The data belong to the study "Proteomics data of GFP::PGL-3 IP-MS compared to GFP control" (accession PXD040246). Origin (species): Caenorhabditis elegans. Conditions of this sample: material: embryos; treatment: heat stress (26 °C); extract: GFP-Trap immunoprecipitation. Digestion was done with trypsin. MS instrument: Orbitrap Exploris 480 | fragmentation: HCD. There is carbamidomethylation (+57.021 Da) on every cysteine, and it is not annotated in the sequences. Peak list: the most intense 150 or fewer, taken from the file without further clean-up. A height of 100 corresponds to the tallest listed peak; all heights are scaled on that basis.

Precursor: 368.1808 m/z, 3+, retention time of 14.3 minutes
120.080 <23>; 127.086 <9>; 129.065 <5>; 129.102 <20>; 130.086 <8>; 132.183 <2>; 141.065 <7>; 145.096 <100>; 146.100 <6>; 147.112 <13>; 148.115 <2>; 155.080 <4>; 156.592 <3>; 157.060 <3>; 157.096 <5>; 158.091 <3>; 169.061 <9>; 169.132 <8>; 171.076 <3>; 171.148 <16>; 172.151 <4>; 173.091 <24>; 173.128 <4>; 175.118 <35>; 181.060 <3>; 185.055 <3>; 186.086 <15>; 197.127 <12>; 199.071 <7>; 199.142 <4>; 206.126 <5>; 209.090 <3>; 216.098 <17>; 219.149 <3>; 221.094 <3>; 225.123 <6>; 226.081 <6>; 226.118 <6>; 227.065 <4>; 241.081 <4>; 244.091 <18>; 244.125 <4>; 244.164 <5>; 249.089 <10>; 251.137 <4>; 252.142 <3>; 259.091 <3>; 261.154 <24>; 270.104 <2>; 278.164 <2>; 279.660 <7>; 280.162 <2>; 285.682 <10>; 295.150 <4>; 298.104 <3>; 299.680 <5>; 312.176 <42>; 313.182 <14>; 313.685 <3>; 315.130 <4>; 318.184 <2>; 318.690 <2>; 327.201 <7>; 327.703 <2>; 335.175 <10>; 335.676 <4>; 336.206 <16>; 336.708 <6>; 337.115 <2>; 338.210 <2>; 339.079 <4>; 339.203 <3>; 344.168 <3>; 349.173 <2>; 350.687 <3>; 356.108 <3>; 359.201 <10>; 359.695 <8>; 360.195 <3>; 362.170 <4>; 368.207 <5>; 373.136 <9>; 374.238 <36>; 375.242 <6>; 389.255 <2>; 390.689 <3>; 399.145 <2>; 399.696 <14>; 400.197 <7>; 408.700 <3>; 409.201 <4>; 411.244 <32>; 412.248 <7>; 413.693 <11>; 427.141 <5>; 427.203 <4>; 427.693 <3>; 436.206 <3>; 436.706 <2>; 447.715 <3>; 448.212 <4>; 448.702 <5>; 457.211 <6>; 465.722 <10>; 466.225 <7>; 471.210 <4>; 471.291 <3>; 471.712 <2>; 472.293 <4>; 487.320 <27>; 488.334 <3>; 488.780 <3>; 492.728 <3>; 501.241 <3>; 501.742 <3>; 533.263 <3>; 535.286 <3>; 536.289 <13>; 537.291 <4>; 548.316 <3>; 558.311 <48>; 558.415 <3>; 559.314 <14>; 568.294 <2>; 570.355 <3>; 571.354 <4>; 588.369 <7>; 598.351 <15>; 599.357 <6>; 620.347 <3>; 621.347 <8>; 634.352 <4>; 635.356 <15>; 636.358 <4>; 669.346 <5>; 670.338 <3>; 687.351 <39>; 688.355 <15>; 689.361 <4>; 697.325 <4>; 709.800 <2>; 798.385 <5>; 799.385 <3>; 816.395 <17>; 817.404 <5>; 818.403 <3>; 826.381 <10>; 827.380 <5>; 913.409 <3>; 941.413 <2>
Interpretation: TANEEFVHR
Conf.: 0.99
Modified residues: none | Precursor error: +0.2 ppm | Bond coverage: 8 of 8 | Taxon: Caenorhabditis elegans | Observed mass: 1101.521 Da | Residues the ladder does not order: none
Interpreted peaks:
F immonium: 120.080
a2: 145.096
a2 iso1: 146.100
b2-H2O: 155.080
y2²⁺: 156.592
y1-NH3: 158.091
b2: 173.091
y1: 175.118
internal AN: 186.086
y3²⁺: 206.126
internal NE-CO: 216.098
internal NE-H2O: 226.081
internal EE-H2O: 241.081
internal NE: 244.091
internal EE: 259.091
b3-NH3: 270.104
y4²⁺: 279.660
y4²⁺ iso1: 280.162
y2-NH3: 295.150
y2: 312.176
y2 iso1: 313.182
internal ANE: 315.130
y5-H2O²⁺: 335.175
y5-H2O²⁺ iso1: 335.676
internal NEE: 373.136
b4-NH3: 399.145
y6-H2O²⁺: 399.696
y6-H2O²⁺ iso1: 400.197
y6²⁺: 408.700
y3: 411.244
y3 iso1: 412.248
y7-NH3²⁺: 457.211
y7²⁺: 465.722
y7²⁺ iso1: 466.225
y8-NH3²⁺: 492.728
y8²⁺: 501.241
y8²⁺ iso1: 501.742
y4: 558.311
y4 iso1: 559.314
y5-H2O: 669.346
y5: 687.351
y5 iso1: 688.355
y5 iso2: 689.361
y6-H2O: 798.385
y6-H2O iso1: 799.385
y6: 816.395
y6 iso1: 817.404
y6 iso2: 818.403
y7-NH3: 913.409